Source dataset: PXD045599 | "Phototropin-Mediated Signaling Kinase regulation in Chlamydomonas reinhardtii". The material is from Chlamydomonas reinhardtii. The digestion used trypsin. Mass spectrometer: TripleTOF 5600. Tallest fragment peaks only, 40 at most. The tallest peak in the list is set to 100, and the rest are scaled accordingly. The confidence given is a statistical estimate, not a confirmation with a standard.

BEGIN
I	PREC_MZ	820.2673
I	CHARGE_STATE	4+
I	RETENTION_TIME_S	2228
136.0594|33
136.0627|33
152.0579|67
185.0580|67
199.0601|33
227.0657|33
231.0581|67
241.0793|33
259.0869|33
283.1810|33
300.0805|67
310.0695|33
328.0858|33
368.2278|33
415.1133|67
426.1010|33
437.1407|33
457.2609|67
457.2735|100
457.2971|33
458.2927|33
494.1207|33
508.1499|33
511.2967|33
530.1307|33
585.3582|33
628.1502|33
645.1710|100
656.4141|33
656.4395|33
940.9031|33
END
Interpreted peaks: y5 457.2735, y7 +AK 656.4141, b2 +DD 231.0581, b3-H3PO4 300.0805, b4-H3PO4 415.1133, b5-H3PO4 530.1307, b6-H3PO4 645.1710, internal-AKPA 368.2278
Best candidate: DDS(+79.97)DDDEEDS(+79.97)DDDDDDEDM(+15.99)EEAKPAAAK
Assignment confidence: 90%
Competing matches: none
Formula: C117H174N30O74P2S | Calculated monoisotopic mass: 3276.9971 Da | Precursor error: +13.1 ppm | Bonds covered: 3 of 27 | Protein's organism: Chlamydomonas reinhardtii